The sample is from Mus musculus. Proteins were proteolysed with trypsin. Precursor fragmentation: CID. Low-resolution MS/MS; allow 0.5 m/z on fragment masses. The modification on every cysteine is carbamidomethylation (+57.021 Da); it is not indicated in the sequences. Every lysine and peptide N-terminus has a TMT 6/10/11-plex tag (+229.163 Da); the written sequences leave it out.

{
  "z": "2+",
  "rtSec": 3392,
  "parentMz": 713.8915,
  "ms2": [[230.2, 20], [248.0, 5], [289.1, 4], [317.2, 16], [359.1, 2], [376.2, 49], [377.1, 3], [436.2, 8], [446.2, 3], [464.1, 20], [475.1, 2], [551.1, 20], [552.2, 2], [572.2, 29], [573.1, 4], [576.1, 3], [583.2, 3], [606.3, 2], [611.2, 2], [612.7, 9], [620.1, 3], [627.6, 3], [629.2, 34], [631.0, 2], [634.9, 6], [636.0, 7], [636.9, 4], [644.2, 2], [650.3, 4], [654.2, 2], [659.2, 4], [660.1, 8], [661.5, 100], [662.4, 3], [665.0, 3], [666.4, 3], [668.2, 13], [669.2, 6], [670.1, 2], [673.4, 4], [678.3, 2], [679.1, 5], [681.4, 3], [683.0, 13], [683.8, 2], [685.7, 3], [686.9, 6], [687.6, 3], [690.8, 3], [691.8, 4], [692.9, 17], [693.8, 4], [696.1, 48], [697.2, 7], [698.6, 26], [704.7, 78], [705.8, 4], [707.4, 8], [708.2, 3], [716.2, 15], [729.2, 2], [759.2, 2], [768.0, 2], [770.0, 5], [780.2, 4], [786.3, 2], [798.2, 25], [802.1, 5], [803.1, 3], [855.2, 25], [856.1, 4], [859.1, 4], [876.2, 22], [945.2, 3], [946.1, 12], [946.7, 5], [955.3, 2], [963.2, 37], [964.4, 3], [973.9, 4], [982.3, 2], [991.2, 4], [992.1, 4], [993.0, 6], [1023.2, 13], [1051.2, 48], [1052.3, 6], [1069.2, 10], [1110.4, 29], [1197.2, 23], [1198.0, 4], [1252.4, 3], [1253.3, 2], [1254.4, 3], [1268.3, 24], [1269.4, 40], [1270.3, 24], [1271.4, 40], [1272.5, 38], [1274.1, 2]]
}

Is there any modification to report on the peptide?
No, there is none to report.

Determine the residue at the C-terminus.
K, that is, lysine.

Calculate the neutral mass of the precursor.
Applying (m/z − 1.00728) × 2 yields 1425.768 Da.

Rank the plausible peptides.
SFSCSGPVK
Match probability: 0.99

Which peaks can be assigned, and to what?
317.2  b1
376.2  y1
377.1  y1 13C
436.2  a2
464.1  b2
475.1  y2
551.1  b3
552.2  b3 13C
572.2  y3
573.1  y3 13C
611.2  y4-H2O
629.2  y4
704.7  precursor-H2O++
716.2  y5
780.2  b5-H2O
798.2  b5
855.2  b6
856.1  b6 13C
876.2  y6
963.2  y7
1051.2  b8
1052.3  b8 13C
1110.4  y8

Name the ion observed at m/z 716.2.
The peak at m/z 716.2 is y5: the last 5 residues (SGPVK), charge 1+.

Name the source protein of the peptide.
Transmembrane protein 87B (Tmem87b, Q8BKU8), residues 78 to 86.

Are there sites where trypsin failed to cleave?
Zero missed sites.

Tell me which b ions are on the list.
b1, b2, b3, b5, b6 and b8.